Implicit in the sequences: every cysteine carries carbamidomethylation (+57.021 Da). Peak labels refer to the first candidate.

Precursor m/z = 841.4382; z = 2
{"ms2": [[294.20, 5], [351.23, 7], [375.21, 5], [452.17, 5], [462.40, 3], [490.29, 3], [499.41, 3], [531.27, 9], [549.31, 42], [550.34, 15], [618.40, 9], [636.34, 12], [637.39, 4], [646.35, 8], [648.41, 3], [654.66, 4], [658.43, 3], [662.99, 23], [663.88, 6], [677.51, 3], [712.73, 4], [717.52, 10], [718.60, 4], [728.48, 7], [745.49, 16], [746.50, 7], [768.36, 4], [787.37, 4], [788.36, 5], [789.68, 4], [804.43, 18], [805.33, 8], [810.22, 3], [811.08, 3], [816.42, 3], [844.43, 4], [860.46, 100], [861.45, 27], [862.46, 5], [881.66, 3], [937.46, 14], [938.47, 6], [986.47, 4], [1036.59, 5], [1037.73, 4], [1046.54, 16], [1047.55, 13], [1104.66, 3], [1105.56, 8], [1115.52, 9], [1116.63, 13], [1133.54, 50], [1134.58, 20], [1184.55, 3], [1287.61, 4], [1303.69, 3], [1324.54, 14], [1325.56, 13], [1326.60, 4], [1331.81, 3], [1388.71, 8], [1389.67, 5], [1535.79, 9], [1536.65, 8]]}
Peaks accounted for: 294.20 (y2), 351.23 (y3), 452.17 (y4), 549.31 (y5), 636.34 (y6), 937.46 (y8), 1036.59 (y9), 499.41 (b4), 646.35 (b5), 745.49 (b6), 860.46 (b7), 1046.54 (b8), 1133.54 (b9), 1331.81 (b11), 1388.71 (b12), 1535.79 (b13), 531.27 (y5-H2O), 804.43 (y7-H2O), 728.48 (b6-NH3), 1115.52 (b9-H2O), 1116.63 (b9-NH3), 618.40 (a5), 717.52 (a6), 1105.56 (a9), 1303.69 (a11), 550.34 (y5 isotope), 637.39 (y6 isotope), 746.50 (b6 isotope), 861.45 (b7 isotope), 938.47 (y8 isotope), 1037.73 (y9 isotope), 1047.55 (b8 isotope), 1134.58 (b9 isotope), 1389.67 (b12 isotope), 1536.65 (b13 isotope)
Top candidate: RTIQFVDWSPTGFK
Est. probability: 99%
Mods: none
Elemental formula: C79H116N20O21
Calculated monoisotopic mass: 1680.8624 Da
Precursor mass error: -0.3 ppm
Share of listed intensity explained: 76%
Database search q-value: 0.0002
Observed mass: 1680.862 Da

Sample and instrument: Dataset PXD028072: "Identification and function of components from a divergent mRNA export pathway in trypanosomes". Organism of origin: Trypanosoma cruzi Dm28c. Recorded for this sample: strain: Dm28c; genotype: wild type. enzyme=trypsin. Run on LTQ Orbitrap XL ETD. Fragment masses are of low resolution, good to about 0.5 m/z.